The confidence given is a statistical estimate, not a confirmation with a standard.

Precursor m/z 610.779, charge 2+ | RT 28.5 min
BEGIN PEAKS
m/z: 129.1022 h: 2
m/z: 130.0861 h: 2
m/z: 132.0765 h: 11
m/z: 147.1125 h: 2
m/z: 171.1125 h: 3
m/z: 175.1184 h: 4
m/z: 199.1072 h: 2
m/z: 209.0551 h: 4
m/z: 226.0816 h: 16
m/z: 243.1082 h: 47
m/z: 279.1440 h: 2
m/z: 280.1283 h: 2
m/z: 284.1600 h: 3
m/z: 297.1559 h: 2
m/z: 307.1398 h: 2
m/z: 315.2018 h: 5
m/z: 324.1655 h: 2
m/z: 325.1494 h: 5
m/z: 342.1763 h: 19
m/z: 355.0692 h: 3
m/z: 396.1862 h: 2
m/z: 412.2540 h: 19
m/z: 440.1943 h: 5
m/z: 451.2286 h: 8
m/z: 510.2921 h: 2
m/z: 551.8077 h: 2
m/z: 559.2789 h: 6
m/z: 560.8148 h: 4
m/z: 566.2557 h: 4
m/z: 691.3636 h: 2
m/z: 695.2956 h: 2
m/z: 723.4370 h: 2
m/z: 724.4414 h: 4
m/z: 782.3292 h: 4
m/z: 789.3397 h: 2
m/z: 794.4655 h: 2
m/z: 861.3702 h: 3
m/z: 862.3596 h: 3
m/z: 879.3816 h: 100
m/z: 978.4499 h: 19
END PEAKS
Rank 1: NQVPSEDFER
Conf.: confident
Modifications: none; Organism: Homo sapiens; Stretches of unproven order: N1-Q2, F8-E9
Peak labels: 175.1184 [y1]; 226.0816 [b2-NH3]; 243.1082 [b2]; 284.1600 [int. VPS]; 324.1655 [b3-H2O]; 325.1494 [b3-NH3]; 342.1763 [b3]; 440.1943 [y7^2]; 451.2286 [y3]; 566.2557 [y4]; 695.2956 [y5]; 782.3292 [y6]; 861.3702 [y7-H2O]; 862.3596 [y7-NH3]; 879.3816 [y7]; 978.4499 [y8]

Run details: This one is from Homo sapiens. MS/MS fragmentation: HCD.